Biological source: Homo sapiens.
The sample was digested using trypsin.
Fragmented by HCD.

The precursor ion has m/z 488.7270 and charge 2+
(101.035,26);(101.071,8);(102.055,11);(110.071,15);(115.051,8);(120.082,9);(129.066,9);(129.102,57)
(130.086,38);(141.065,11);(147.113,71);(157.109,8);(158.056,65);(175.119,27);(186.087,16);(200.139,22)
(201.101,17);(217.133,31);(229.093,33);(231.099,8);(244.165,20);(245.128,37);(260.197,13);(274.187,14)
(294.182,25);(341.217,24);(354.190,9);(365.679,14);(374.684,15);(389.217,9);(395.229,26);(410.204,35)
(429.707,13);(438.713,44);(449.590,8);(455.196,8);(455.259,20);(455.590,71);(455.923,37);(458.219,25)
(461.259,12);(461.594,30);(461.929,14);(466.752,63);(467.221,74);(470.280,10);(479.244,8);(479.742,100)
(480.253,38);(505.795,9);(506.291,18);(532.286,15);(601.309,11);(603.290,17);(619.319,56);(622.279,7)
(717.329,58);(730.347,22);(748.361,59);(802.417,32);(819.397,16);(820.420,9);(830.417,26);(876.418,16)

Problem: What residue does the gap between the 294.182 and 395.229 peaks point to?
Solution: The distance between the peaks is 101.047, which fits the residue mass of threonine (T), 101.048.

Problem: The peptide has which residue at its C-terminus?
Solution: Lysine, written K.

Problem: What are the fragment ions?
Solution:
- 147.113: y1
- 294.182: y2
- 395.229: y3
- 532.286: y4
- 619.319: y5
- 748.361: y6
- 374.684: y6(2+)
- 819.397: y7
- 410.204: y7(2+)
- 876.418: y8
- 438.713: y8(2+)
- 101.035: b1
- 158.056: b2
- 229.093: b3
- 129.102: y1-H2O
- 130.086: y1-NH3
- 601.309: y5-H2O
- 730.347: y6-H2O
- 365.679: y6-H2O(2+)
- 429.707: y8-H2O(2+)
- 201.101: a3
- 102.055: E immonium
- 110.071: H immonium
- 120.082: F immonium

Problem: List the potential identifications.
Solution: {"(carb)-GGAESHTFK": "confident, 99%"}

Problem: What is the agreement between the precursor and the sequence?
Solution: -1.6 ppm, based on a calculated m/z of 488.7278.

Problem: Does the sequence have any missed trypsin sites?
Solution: Count: 0.

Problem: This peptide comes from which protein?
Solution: Cysteine-rich protein 1 (CRIP1, P50238), residues 69 to 77.

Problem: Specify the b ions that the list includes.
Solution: b1, b2 and b3.